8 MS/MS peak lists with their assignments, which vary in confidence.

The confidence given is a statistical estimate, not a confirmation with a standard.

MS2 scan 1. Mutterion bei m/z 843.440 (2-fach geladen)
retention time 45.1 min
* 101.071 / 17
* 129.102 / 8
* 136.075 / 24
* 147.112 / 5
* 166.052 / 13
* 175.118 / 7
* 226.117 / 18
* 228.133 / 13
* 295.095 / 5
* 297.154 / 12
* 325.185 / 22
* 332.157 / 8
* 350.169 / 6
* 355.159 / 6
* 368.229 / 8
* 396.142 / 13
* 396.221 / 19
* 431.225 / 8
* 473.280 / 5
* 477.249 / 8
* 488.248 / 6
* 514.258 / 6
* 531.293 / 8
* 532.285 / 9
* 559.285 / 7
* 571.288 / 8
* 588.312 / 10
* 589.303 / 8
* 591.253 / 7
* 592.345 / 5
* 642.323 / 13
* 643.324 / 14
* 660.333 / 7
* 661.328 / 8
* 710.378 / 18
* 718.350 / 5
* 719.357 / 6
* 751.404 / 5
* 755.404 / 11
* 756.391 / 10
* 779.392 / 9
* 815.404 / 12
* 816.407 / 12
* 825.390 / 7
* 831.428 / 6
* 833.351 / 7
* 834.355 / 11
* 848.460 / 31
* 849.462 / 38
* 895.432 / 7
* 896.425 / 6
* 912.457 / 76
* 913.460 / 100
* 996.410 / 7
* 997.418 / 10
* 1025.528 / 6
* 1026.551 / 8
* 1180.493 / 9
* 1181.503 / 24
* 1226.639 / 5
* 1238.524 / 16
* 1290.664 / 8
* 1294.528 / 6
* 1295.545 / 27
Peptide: APQVYTIPPPKEQM(ox)A
Estimated probability: 0.45
Close rivals: none found
Precursor neutral mass: 1684.865 Da
Peak annotations: 816.41: y7 | 913.46: y8 | 1290.66: y11 | 297.15: b3 | 396.22: b4 | 559.29: b5 | 660.33: b6 | 895.43: y8-H2O | 896.43: y8-NH3 | 1226.64: y11-CH4SO | 642.32: b6-H2O | 755.40: b7-H2O | 756.39: b7-NH3 | 368.23: a4 | 531.29: a5 | 325.19: int PQV | 488.25: int PQVY | 101.07: Q immonium | 136.08: Y immonium

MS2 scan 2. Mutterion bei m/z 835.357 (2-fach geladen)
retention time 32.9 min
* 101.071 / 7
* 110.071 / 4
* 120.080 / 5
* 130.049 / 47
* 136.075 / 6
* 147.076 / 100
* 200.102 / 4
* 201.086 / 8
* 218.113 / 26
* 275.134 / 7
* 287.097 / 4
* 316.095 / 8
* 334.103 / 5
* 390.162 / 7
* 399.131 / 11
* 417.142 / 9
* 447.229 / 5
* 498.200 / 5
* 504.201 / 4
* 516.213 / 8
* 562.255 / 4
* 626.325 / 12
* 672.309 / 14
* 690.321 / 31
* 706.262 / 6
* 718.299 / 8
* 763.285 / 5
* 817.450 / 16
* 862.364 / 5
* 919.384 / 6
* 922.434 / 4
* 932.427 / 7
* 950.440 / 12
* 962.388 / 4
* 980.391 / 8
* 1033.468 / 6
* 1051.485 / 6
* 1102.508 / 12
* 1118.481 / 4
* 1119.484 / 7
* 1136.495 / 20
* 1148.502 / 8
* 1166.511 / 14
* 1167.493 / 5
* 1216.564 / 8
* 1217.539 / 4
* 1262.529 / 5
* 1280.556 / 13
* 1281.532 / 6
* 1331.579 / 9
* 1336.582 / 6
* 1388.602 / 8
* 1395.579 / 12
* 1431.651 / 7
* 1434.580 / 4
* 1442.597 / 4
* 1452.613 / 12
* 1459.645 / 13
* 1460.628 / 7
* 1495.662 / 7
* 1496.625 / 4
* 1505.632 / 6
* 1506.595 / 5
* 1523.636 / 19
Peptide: EGM(ox)TVRPYTDNN(deam)GAQ
Estimated probability: 0.98
Close rivals: none found
Formula: C67H104N20O28S | Protein: Periplasmic linker protein, putative (VC_1756, Q9KR86) | Precursor neutral mass: 1668.699 Da
Peak annotations: 147.08: y1 | 218.11: y2 | 275.13: y3 | 390.16: y4 | 504.20: y5 | 980.39: y9 | 1136.50: y10 | 334.10: b3 | 690.32: b6 | 950.44: b8 | 1051.49: b9 | 1166.51: b10 | 1280.56: b11 | 1395.58: b12 | 1452.61: b13 | 1523.64: b14 | 130.05: y1-NH3 | 200.10: y2-H2O | 201.09: y2-NH3 | 962.39: y9-H2O | 1118.48: y10-H2O | 1217.54: y11-H2O | 316.10: b3-H2O | 417.14: b4-H2O | 516.21: b5-H2O | 626.33: b6-CH4SO | 672.31: b6-H2O | 932.43: b8-H2O | 1033.47: b9-H2O | 1102.51: b10-CH4SO | 1148.50: b10-H2O | 1331.58: b12-CH4SO | 1388.60: b13-CH4SO | 1434.58: b13-H2O | 1459.65: b14-CH4SO | 1505.63: b14-H2O | 287.10: int NN(deam)G | 706.26: int PYTDNN(deam) | 101.07: Q immonium | 136.08: Y immonium

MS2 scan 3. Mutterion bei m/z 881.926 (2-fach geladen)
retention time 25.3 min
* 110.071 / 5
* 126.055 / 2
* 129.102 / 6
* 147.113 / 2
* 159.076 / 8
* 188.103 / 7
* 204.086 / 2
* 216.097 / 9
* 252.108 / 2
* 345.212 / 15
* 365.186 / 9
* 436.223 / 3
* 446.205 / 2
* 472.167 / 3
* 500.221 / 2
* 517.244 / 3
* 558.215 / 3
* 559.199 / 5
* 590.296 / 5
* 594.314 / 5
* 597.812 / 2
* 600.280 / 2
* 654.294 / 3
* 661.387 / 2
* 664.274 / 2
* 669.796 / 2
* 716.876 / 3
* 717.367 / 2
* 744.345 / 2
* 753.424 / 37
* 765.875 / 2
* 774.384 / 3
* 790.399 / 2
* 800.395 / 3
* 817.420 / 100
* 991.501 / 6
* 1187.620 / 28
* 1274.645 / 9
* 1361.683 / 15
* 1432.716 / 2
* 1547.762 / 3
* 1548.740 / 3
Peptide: NTN(deam)ASSPVNSESTKPTK
Estimated probability: 0.90
Close rivals: none found
Formula: C71H119N21O31 | Protein: Glucans biosynthesis protein G (opgG, Q9KSG8) | Precursor neutral mass: 1761.837 Da
Peak annotations: 147.11: y1 | 345.21: y3 | 661.39: y6 | 991.50: y9 | 1187.62: y11 | 594.31: y11^2 | 1274.65: y12 | 1361.68: y13 | 1432.72: y14 | 716.88: y14^2 | 1547.76: y15 | 774.38: y15^2 | 216.10: b2 | 129.10: y1-H2O | 765.88: y15-NH3^2 | 472.17: b5-NH3 | 558.22: b6-H2O | 559.20: b6-NH3 | 188.10: a2

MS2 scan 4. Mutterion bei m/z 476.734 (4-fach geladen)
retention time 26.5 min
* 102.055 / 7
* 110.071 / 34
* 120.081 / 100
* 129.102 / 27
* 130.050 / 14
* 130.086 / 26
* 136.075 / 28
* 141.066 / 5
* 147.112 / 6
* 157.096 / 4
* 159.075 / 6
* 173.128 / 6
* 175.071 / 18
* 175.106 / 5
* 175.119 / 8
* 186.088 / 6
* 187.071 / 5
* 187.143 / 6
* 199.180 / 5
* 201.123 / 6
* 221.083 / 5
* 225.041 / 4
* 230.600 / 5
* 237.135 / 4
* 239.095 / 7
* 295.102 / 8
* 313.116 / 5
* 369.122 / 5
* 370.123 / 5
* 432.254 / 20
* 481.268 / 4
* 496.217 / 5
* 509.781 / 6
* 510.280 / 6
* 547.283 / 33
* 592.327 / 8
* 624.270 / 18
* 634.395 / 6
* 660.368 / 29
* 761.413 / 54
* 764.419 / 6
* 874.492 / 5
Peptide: DSVHGQFN(deam)GSITIDKER
Estimated probability: 0.90
Close rivals: none found
Formula: C80H126N24O30 | Protein: Glyceraldehyde 3-phosphate dehydrogenase (VC_A0843, Q9KLA3) | Precursor neutral mass: 1902.907 Da
Peak annotations: 175.12: y1 | 432.25: y3 | 547.28: y4 | 660.37: y5 | 761.41: y6 | 874.49: y7 | 481.27: y8^2 | 509.78: y9^2 | 496.22: b5 | 624.27: b6 | 175.07: a2 | 173.13: int SI-CO | 186.09: int GQ | 201.12: int SI | 237.14: int VH | 102.06: E immonium | 110.07: H immonium | 120.08: F immonium | 510.28: y9^2 iso1

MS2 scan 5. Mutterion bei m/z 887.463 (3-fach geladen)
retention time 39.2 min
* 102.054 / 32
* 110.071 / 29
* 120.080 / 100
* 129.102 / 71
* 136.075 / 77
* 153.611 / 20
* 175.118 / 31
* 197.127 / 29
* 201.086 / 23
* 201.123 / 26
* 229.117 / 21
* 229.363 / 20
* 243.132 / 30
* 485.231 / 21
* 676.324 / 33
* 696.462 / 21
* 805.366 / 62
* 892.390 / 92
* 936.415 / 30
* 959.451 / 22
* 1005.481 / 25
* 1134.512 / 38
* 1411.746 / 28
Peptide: KLIELVEESGIAELEISEGEESVR at M+2
Estimated probability: 0.90
Close rivals: none found
Formula: C114H192N28O44 | Protein: Biotin carboxyl carrier protein of acetyl-CoA carboxylase (VC_0296, Q9KV61) | Precursor neutral mass: 2659.367 Da (M+2 peak)
Peak annotations: 175.12: y1 | 676.32: y6 | 805.37: y7 | 892.39: y8 | 1005.48: y9 | 1134.51: y10 | 696.46: b6 | 102.05: E immonium

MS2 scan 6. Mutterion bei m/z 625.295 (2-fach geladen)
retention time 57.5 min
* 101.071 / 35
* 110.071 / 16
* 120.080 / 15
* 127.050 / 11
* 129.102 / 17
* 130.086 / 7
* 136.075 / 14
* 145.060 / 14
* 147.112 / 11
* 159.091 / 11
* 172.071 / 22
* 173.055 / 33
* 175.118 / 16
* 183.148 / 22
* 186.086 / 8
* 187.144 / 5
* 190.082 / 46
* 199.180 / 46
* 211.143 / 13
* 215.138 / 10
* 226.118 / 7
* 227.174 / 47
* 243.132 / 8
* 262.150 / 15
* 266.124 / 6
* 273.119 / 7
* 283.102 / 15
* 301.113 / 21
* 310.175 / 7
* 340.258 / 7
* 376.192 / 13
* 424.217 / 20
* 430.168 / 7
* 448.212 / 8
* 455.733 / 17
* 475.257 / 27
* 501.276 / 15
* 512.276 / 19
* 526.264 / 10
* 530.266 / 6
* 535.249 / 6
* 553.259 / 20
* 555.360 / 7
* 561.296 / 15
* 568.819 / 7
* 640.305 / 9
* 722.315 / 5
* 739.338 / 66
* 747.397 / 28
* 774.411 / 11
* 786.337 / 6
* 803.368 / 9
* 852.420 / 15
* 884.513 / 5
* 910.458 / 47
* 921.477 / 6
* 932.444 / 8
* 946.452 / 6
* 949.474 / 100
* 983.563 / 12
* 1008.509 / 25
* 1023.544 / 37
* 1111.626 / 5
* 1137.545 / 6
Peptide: N(deam)GQPIWENYK
Estimated probability: 0.98
Close rivals: none found
Formula: C57H80N14O18 | Protein: DamX-related protein (VC_A0573, Q9KM16) | Precursor neutral mass: 1248.575 Da
Peak annotations: 147.11: y1 | 310.18: y2 | 424.22: y3 | 553.26: y4 | 739.34: y5 | 852.42: y6 | 949.47: y7 | 173.06: b2 | 301.11: b3 | 129.10: y1-H2O | 130.09: y1-NH3 | 535.25: y4-H2O | 722.32: y5-NH3 | 932.44: y7-NH3 | 530.27: y8-H2O^2 | 283.10: b3-H2O | 145.06: a2 | 273.12: a3 | 430.17: int WEN | 526.26: int PIWE | 640.31: int PIWEN | 803.37: int PIWENY | 101.07: Q immonium | 136.08: Y immonium | 159.09: W immonium

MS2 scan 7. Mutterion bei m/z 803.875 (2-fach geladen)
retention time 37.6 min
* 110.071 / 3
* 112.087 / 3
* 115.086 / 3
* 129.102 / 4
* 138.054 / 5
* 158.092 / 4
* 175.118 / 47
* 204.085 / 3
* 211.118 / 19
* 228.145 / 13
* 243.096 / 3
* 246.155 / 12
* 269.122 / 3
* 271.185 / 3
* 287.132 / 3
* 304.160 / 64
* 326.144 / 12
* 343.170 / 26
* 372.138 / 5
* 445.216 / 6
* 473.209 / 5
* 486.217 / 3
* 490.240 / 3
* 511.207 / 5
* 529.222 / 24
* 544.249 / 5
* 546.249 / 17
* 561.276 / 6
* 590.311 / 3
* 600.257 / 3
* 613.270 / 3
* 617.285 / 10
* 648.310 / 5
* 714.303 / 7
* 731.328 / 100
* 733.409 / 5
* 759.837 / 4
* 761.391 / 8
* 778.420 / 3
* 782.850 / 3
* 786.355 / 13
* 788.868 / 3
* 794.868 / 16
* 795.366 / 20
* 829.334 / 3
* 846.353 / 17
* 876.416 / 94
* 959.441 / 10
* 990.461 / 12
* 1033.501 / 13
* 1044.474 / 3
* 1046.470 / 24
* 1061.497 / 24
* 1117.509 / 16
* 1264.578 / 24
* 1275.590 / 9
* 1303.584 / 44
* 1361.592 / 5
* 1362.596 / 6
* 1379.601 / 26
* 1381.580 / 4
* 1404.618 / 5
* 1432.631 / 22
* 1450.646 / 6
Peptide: ARDFASIDNAP(ox)EER
Estimated probability: 0.75
Close rivals: none found
Precursor neutral mass: 1605.735 Da
Peak annotations: 175.12: y1 | 304.16: y2 | 546.25: y4 | 617.29: y5 | 731.33: y6 | 846.35: y7 | 959.44: y8 | 1046.47: y9 | 1117.51: y10 | 1264.58: y11 | 1379.60: y12 | 228.15: b2 | 343.17: b3 | 490.24: b4 | 561.28: b5 | 648.31: b6 | 761.39: b7 | 876.42: b8 | 990.46: b9 | 1061.50: b10 | 1303.58: b12 | 1432.63: b13 | 158.09: y1-NH3 | 287.13: y2-NH3 | 529.22: y4-NH3 | 600.26: y5-NH3 | 714.30: y6-NH3 | 829.33: y7-NH3 | 1361.59: y12-H2O | 759.84: y13-NH3^2 | 211.12: b2-NH3 | 326.14: b3-NH3 | 473.21: b4-NH3 | 544.25: b5-NH3 | 1044.47: b10-NH3 | 1033.50: a10 | 1275.59: a12 | 794.87: precursor-H2O^2 | 795.37: precursor-NH3^2 | 243.10: int P(ox)E | 372.14: int P(ox)EE | 112.09: R-NH3 immonium | 1362.60: y12-H2O iso1

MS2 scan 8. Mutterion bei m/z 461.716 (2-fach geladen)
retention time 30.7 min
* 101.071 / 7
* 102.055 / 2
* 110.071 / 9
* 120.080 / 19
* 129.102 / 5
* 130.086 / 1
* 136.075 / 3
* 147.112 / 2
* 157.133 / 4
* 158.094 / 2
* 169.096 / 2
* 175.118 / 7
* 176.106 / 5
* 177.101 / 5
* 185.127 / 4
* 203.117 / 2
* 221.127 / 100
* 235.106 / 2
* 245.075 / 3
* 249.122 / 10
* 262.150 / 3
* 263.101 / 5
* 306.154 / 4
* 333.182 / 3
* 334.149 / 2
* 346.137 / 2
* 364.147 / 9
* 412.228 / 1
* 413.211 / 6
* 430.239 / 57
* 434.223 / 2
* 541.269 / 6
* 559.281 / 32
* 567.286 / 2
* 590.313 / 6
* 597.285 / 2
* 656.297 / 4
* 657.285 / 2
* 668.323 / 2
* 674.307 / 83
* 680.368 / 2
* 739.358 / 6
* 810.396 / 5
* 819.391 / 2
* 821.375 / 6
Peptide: TFDEPASR
Estimated probability: 0.99
Close rivals: none found
Formula: C39H59N11O15 | Protein: Transcription termination factor Rho (rho, Q9KV50) | Precursor neutral mass: 921.417 Da | Termini: one end was not made by the enzyme
Peak annotations: 175.12: y1 | 262.15: y2 | 333.18: y3 | 430.24: y4 | 559.28: y5 | 674.31: y6 | 821.38: y7 | 249.12: b2 | 364.15: b3 | 158.09: y1-NH3 | 412.23: y4-H2O | 413.21: y4-NH3 | 541.27: y5-H2O | 656.30: y6-H2O | 657.29: y6-NH3 | 346.14: b3-H2O | 221.13: a2 | 169.10: int PA | 235.11: int FD-CO | 245.08: int DE | 263.10: int FD | 102.06: E immonium | 120.08: F immonium

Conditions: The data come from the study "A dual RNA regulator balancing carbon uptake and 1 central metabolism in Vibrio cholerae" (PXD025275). Organism of origin: Vibrio cholerae O1 biovar El Tor str. N16961. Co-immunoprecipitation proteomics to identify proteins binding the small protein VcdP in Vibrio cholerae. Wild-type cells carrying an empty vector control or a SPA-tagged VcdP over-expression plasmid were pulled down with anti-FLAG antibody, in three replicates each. Conditions of this sample: material: cell lysate immunoprecipitate; genotype: wild type with SPA-tagged vcdP over-expression plasmid; treatment: anti-FLAG pull-down; medium: LB; time: mid-log phase. Proteolysis was carried out with trypsin. Acquisition details: instrument Q Exactive Plus, fragmentation HCD.